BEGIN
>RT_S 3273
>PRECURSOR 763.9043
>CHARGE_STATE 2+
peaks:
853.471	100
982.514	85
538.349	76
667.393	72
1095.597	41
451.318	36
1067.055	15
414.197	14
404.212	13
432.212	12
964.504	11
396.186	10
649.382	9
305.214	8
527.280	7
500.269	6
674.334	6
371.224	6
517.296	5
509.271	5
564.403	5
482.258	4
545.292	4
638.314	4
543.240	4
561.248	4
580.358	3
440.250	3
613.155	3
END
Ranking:
1. SSSGLLEWESK(+304.21) - high
Modifications: a TMTpro tag on K11 | Elemental formula: C61[13C]7H108N14[15N]2O23 | Share of listed intensity explained: 87% | Order not shown by the fragments: S1-L5
Peak annotations: 305.214 (intact tag), 404.212 (a5), 414.197 (b5-H2O), 432.212 (b5), 451.318 (y1), 517.296 (a6), 527.280 (b6-H2O), 538.349 (y2), 545.292 (b6), 649.382 (y3-H2O), 667.393 (y3), 674.334 (b7), 853.471 (y4), 964.504 (y5-H2O), 982.514 (y5), 1095.597 (y6)

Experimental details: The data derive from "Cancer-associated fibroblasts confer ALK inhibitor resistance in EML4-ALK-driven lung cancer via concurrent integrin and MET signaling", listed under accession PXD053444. Material from Homo sapiens was analysed. The study asks how cancer-associated fibroblasts make EML4-ALK-driven non-small cell lung cancer cells resistant to ALK kinase inhibitors. Cell-type-specific labelling with amino acid precursors (CTAP) was combined with TMTpro 16-plex expression proteomics to compare cancer cells in monoculture and in coculture with fibroblasts, treated with vehicle (DMSO) or an ALK inhibitor, with 4 replicates each. All runs here are high-pH fractions of one multiplexed pool. The sample was digested using trypsin. Instrument | Q Exactive.